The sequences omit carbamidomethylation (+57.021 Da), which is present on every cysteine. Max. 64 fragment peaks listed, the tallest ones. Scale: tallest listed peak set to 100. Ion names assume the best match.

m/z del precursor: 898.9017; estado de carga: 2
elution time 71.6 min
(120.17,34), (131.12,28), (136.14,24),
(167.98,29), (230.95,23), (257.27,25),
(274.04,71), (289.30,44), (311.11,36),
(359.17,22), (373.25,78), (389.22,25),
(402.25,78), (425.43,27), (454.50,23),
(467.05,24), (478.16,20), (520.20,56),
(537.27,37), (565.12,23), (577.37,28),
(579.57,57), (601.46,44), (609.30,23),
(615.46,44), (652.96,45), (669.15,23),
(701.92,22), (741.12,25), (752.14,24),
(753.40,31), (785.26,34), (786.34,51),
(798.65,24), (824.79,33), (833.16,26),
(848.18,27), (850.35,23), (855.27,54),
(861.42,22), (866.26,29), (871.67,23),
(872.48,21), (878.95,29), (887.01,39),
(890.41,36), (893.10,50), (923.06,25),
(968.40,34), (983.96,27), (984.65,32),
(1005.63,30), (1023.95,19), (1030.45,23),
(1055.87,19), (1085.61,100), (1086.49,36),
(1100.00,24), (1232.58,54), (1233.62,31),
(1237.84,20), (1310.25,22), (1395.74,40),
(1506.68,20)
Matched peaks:
Imm-F	120.17
Imm-Y	136.14
b2	274.04
y3	373.25
b3	402.25
y4	520.20
a4	537.27
b4	565.12
y5	577.37
y7	855.27
y8	984.65
y9	1085.61
y9 isotope	1086.49
y10	1232.58
y10 isotope	1233.62
y11	1395.74
y12-17	1506.68
Best hit: LCQYFTEDYGFPTR (almost certain)
Mods: only the fixed ones
Molecular formula: C82H113N19O25S
Monoisotopic mass: 1795.7876 Da
Matched intensity: 37%
Bond coverage: 9 of 13
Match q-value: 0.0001
Taxon: Methylorubrum extorquens
Precursor neutral mass: 1795.789 Da

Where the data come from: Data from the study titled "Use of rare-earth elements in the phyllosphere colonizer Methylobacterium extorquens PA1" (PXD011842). Sample species: Methylorubrum extorquens PA1. Sample details: strain: PA1; material: bacterial cells; setting: in planta (Arabidopsis thaliana phyllosphere). enzyme=trypsin. Recorded with HCD fragmentation (instrument: Orbitrap Fusion). MS2 resolution: low (0.5 m/z tolerance).